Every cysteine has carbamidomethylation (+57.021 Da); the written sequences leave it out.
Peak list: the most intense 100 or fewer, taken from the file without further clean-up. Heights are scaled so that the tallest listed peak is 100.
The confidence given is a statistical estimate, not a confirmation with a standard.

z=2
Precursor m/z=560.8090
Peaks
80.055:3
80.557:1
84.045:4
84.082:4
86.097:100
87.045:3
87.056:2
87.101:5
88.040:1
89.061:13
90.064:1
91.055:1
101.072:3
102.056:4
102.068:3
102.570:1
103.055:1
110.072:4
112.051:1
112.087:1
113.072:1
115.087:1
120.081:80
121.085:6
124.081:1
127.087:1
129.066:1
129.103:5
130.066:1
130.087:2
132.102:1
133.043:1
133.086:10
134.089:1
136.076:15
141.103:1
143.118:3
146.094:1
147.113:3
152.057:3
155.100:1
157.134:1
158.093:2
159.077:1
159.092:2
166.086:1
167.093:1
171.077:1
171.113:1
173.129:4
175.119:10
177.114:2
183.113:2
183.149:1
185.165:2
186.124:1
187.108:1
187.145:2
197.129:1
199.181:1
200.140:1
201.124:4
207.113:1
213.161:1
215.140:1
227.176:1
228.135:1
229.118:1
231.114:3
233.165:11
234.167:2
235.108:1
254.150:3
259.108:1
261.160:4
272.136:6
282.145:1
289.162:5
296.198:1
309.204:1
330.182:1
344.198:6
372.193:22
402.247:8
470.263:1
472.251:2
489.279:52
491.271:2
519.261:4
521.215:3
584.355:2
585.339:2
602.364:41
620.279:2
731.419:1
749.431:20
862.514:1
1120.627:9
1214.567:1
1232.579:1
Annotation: y1 +R (175.119); y2 +N (289.162); y3 +I (402.247); y4 +S (489.279); y5 +L (602.364); y6 +F (749.431); y7 +L (862.514); b2 +(pyro)-QF (259.108); b3 +L (372.193); b4 +F (519.261); y1-NH3 (158.093); y2-NH3 (272.136); y4-NH3 (472.251); y5-H2O (584.355); y5-NH3 (585.339); y6-H2O (731.419); a1 (84.045); a2 (231.114); a3 (344.198); int LS-CO (173.129); int LS-H2O (183.113); int IN-CO (200.140); int LS (201.124); int IN (228.135); int FL-CO (233.165); int FL (261.160); imm L/I (86.097); imm N (87.056); imm Q (101.072); imm R-NH3 (112.087); imm F (120.081); imm L/I 13C (87.101); imm F 13C (121.085); int FL-CO 13C (234.167)
Match: (pyro)-QFLFLSINR (99%)
Molecular formula: C54H81N13O13; Monoisotopic mass: 1119.6077 Da; Error: -3.8 ppm; Matched intensity: 75%; Bond coverage: 7 of 8; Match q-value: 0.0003; Protein's organism: Mus musculus; Precursor neutral mass: 1119.603 Da

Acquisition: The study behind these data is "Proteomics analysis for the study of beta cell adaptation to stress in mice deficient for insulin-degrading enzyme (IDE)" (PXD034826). The sample was sourced from Mus musculus. The study asks how deficiency of insulin-degrading enzyme (IDE) affects protein homeostasis and the unfolded protein response in pancreatic beta cells. Islets from three IDE knockout and three wild-type non-obese diabetic (NOD) mice were compared by label-free proteomics, each sample injected three times. Experimental condition: strain: NOD; material: pancreatic islets. The proteins underwent trypsin digestion. MS/MS acquired on timsTOF. Charge deconvolution was applied to those fragments whose charge was readable.